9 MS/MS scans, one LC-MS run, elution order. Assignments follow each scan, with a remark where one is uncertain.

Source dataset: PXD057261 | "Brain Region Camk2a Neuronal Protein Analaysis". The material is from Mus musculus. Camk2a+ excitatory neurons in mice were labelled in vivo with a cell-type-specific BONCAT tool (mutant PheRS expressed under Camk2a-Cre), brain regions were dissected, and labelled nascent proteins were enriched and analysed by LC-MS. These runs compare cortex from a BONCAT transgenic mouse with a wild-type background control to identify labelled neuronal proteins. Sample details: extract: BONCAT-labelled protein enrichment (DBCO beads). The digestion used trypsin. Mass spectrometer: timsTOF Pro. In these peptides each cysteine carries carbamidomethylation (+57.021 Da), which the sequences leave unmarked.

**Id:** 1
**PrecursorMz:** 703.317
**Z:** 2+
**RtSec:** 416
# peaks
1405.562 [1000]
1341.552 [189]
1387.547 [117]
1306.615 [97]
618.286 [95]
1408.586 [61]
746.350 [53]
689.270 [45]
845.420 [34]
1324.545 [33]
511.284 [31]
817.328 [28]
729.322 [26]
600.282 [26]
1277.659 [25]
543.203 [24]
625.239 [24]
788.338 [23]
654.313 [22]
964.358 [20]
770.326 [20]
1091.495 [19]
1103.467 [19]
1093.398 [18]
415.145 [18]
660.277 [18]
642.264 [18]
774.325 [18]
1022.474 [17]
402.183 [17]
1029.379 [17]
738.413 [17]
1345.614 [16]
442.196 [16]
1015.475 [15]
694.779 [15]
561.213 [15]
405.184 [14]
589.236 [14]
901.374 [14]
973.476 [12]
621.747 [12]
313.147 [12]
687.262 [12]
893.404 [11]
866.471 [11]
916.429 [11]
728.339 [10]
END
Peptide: ESSEQVQPTCP(ox)K
Estimated probability: 0.20
Also possible: ESSEQVQP(ox)TCPK (confidence 0.20); another sequence or form (confidence 0.60)
Precursor neutral mass: 1404.619 Da
Identified fragments (top candidate):
m/z 618.29: y(5)
m/z 746.35: y(6)
m/z 845.42: y(7)
m/z 729.32: y(6)-NH3
m/z 600.28: y(5)-H2O
m/z 543.20: b(5)-H2O
m/z 788.34: b(7)
m/z 770.33: b(7)-H2O
m/z 415.15: b(4)-H2O
m/z 660.28: b(6)
m/z 642.26: b(6)-H2O
m/z 561.21: b(5)
m/z 973.48: y(8)
m/z 728.34: y(6)-H2O

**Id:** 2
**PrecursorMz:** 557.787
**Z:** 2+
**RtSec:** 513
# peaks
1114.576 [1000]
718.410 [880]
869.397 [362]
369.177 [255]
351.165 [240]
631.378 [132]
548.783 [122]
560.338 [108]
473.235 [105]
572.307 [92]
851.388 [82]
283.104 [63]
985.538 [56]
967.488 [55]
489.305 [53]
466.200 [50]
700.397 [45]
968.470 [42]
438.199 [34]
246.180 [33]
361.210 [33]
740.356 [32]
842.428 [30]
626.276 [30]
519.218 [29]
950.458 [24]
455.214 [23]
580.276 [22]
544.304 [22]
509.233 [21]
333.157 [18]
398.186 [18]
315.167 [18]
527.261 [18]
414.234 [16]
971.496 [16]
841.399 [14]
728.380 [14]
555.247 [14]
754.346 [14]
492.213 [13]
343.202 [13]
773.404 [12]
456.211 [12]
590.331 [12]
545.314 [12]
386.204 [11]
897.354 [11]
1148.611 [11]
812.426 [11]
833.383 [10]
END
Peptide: ED(-h2o)GISAAKDVK
Estimated probability: 0.75
Also possible: E(-h2o)DGISAAKDVK (confidence 0.10); another sequence or form (confidence 0.15)
Taxon: Mus musculus
Precursor neutral mass: 1113.559 Da
Identified fragments (top candidate):
m/z 1114.58: precursor
m/z 718.41: y(7)
m/z 869.40: b(9)
m/z 369.18: b(8)-NH3++
m/z 631.38: y(6)
m/z 548.78: precursor-H2O++
m/z 560.34: y(5)
m/z 851.39: b(9)-H2O
m/z 985.54: y(10)
m/z 489.31: y(4)
m/z 466.20: b(5)-H2O
m/z 700.40: y(7)-H2O
m/z 968.47: b(10)
m/z 246.18: y(2)
m/z 361.21: y(3)
m/z 626.28: b(7)
m/z 950.46: b(10)-H2O
m/z 315.17: int AKD
m/z 414.23: int AKDV
m/z 555.25: b(6)
m/z 343.20: y(3)-H2O
m/z 386.20: int AAKD

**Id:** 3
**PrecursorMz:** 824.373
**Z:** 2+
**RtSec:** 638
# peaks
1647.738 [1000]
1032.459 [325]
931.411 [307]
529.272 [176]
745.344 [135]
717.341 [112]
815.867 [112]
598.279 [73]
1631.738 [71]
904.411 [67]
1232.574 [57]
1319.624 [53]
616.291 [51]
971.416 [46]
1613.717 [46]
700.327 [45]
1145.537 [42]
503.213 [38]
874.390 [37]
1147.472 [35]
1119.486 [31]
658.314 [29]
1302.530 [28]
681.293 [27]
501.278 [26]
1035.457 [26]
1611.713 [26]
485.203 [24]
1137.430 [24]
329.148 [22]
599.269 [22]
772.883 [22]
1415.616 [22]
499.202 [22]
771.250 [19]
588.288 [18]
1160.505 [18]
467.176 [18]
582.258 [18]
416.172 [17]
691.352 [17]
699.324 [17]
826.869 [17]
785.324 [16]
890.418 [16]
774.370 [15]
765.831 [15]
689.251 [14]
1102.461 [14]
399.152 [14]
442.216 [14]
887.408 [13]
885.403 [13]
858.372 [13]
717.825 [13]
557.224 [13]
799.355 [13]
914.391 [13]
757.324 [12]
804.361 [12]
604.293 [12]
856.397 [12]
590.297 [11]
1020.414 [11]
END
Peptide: VDNSSLTGESEPQT(fo)R
Estimated probability: 0.85
Also possible: another sequence or form (confidence 0.15)
Precursor neutral mass: 1646.731 Da
Identified fragments:
m/z 1647.74: precursor
m/z 1032.46: y(9)
m/z 931.41: y(8)
m/z 529.27: y(4)
m/z 745.34: y(6)
m/z 717.34: b(7)
m/z 815.87: precursor-NH3++
m/z 598.28: b(6)-H2O
m/z 1232.57: y(11)
m/z 1319.62: y(12)
m/z 616.29: b(6)
m/z 700.33: b(7)-NH3
m/z 1145.54: y(10)
m/z 503.21: b(5)
m/z 874.39: y(7)
m/z 1119.49: b(11)
m/z 658.31: y(5)
m/z 485.20: b(5)-H2O
m/z 329.15: b(3)
m/z 599.27: b(6)-NH3
m/z 1415.62: y(13)-H2O
m/z 416.17: b(4)
m/z 699.32: b(7)-H2O
m/z 774.37: b(8)
m/z 765.83: y(14)-H2O++
m/z 1102.46: b(11)-NH3
m/z 399.15: b(4)-NH3
m/z 885.40: b(9)-H2O
m/z 914.39: y(8)-NH3
m/z 757.32: b(8)-NH3

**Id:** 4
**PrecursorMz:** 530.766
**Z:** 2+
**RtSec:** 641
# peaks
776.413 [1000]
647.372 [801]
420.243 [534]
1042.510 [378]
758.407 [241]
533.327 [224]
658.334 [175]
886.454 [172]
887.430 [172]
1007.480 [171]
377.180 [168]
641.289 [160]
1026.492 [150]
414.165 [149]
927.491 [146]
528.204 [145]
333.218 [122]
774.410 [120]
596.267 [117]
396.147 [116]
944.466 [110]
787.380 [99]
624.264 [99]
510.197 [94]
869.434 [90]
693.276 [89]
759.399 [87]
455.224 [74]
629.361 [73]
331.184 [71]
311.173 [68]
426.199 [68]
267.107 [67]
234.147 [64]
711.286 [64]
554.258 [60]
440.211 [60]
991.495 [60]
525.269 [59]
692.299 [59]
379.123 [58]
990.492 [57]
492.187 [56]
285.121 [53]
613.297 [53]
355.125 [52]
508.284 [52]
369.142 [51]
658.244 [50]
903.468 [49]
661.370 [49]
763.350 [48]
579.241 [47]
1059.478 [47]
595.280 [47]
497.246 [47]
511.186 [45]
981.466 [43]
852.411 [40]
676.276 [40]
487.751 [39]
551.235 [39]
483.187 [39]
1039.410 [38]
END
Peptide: (fo)-AGQENISVSK
Estimated probability: 0.85
Also possible: another sequence or form (confidence 0.15)
Taxon: Mus musculus
Precursor neutral mass: 1059.517 Da
Identified fragments:
m/z 776.41: y(7)
m/z 647.37: y(6)
m/z 420.24: y(4)
m/z 758.41: y(7)-H2O
m/z 533.33: y(5)
m/z 886.45: y(8)-H2O
m/z 887.43: y(8)-NH3
m/z 641.29: b(6)
m/z 414.17: b(4)
m/z 528.20: b(5)
m/z 333.22: y(3)
m/z 396.15: b(4)-H2O
m/z 944.47: y(9)-NH3
m/z 624.26: b(6)-NH3
m/z 510.20: b(5)-H2O
m/z 759.40: y(7)-NH3
m/z 629.36: y(6)-H2O
m/z 267.11: b(3)-H2O
m/z 234.15: y(2)
m/z 711.29: b(7)-NH3
m/z 285.12: b(3)
m/z 613.30: a(6)
m/z 511.19: b(5)-NH3

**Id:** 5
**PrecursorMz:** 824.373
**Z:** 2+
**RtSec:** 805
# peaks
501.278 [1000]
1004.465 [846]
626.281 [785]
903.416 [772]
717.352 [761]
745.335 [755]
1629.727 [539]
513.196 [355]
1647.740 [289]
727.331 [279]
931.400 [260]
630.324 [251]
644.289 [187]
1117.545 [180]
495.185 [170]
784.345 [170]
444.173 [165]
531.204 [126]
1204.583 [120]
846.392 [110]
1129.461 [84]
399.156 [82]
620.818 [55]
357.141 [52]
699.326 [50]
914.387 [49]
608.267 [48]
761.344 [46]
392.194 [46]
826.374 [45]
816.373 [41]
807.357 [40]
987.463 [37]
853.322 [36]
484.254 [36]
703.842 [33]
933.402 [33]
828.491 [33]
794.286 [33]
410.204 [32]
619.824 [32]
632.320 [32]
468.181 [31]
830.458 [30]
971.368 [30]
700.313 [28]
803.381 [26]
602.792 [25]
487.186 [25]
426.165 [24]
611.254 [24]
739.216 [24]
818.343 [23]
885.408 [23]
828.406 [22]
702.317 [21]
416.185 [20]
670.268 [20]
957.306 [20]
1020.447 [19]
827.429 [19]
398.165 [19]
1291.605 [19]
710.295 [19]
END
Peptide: (fo)-VDNSSLTGESEPQTR
Estimated probability: 0.90
Precursor neutral mass: 1646.731 Da
Identified fragments:
m/z 501.28: y(4)
m/z 1004.47: y(9)
m/z 626.28: b(6)-H2O
m/z 903.42: y(8)
m/z 717.35: y(6)
m/z 745.34: b(7)
m/z 513.20: b(5)-H2O
m/z 1647.74: precursor
m/z 727.33: b(7)-H2O
m/z 931.40: b(9)
m/z 630.32: y(5)
m/z 644.29: b(6)
m/z 1117.55: y(10)
m/z 784.35: b(8)-H2O
m/z 444.17: b(4)
m/z 531.20: b(5)
m/z 1204.58: y(11)
m/z 846.39: y(7)
m/z 1129.46: b(11)-H2O
m/z 357.14: b(3)
m/z 484.25: y(4)-NH3
m/z 602.79: y(11)++
m/z 426.17: b(4)-H2O
m/z 885.41: y(8)-H2O
m/z 1291.61: y(12)

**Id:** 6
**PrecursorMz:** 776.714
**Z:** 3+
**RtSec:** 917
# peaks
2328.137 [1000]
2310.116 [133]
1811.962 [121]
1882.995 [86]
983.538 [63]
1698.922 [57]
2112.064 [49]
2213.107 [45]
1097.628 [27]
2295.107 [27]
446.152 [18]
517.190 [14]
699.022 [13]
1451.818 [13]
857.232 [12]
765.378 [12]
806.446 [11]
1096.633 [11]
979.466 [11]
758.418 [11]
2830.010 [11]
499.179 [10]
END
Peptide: N(deam)TNDANSCQIIIPQNQVNRK
Estimated probability: 0.65
Also possible: NTN(deam)DANSCQIIIPQNQVNRK (confidence 0.25); another sequence or form (confidence 0.10)
Precursor neutral mass: 2327.120 Da
Identified fragments (top candidate):
m/z 2328.14: precursor
m/z 1811.96: y(15)
m/z 1883.00: y(16)
m/z 983.54: y(8)
m/z 2112.06: y(18)
m/z 2213.11: y(19)
m/z 446.15: b(4)
m/z 517.19: b(5)
m/z 1096.63: y(9)
m/z 499.18: b(5)-H2O

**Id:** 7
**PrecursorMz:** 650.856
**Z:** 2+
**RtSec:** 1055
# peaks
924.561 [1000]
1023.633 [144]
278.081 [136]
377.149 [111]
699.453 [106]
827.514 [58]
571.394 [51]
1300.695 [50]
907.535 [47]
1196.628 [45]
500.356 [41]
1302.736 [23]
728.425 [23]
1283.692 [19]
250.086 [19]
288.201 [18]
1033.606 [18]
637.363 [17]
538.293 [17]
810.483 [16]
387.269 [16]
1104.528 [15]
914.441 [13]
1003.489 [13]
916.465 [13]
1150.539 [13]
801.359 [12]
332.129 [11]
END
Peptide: NM(diox)VPQQALVIR
Estimated probability: 0.85
Also possible: another sequence or form (confidence 0.15)
Precursor neutral mass: 1299.697 Da
Identified fragments:
m/z 924.56: y(8)
m/z 1023.63: y(9)
m/z 278.08: b(2)
m/z 377.15: b(3)
m/z 699.45: y(6)
m/z 827.51: y(7)
m/z 571.39: y(5)
m/z 907.54: y(8)-NH3
m/z 500.36: y(4)
m/z 250.09: a(2)
m/z 288.20: y(2)
m/z 637.36: int PQQALV
m/z 810.48: y(7)-NH3
m/z 387.27: y(3)
m/z 914.44: b(8)
m/z 801.36: b(7)

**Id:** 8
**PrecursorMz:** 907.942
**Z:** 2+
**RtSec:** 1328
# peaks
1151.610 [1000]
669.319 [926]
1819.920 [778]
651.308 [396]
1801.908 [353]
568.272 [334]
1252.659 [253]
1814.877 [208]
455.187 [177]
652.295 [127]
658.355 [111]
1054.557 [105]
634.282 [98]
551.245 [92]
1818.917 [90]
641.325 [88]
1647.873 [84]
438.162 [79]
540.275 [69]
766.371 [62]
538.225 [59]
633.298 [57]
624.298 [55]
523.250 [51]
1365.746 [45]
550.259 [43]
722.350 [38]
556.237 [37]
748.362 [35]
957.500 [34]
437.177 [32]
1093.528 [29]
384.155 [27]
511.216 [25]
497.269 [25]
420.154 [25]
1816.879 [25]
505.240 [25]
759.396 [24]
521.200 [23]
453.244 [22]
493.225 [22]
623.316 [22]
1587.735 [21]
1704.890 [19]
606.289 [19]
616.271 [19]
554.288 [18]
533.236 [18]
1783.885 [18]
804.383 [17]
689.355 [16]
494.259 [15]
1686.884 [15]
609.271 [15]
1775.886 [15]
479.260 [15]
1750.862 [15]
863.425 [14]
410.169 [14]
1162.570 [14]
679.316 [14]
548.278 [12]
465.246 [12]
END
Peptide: unidentified
Precursor neutral mass: 1813.869 Da

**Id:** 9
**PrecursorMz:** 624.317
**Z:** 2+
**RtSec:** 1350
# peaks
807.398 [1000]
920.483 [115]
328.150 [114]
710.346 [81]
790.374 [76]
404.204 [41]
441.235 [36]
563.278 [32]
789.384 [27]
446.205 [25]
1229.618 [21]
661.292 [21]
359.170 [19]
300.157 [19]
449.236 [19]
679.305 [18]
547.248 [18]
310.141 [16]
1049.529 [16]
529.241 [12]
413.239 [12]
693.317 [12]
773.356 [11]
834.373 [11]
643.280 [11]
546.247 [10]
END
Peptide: (fo)-VAEIPFNSTNK
Estimated probability: 0.90
Precursor neutral mass: 1246.619 Da
Identified fragments:
m/z 807.40: y(7)
m/z 920.48: y(8)
m/z 328.15: b(3)
m/z 710.35: y(6)
m/z 790.37: y(7)-NH3
m/z 404.20: y(7)++
m/z 441.24: b(4)
m/z 563.28: y(5)
m/z 789.38: y(7)-H2O
m/z 446.21: int PFNS
m/z 661.29: int PFNSTN
m/z 359.17: int PFN
m/z 300.16: a(3)
m/z 449.24: y(4)
m/z 547.25: int PFNST
m/z 310.14: b(3)-H2O
m/z 1049.53: y(9)
m/z 413.24: a(4)
m/z 693.32: y(6)-NH3
m/z 546.25: y(5)-NH3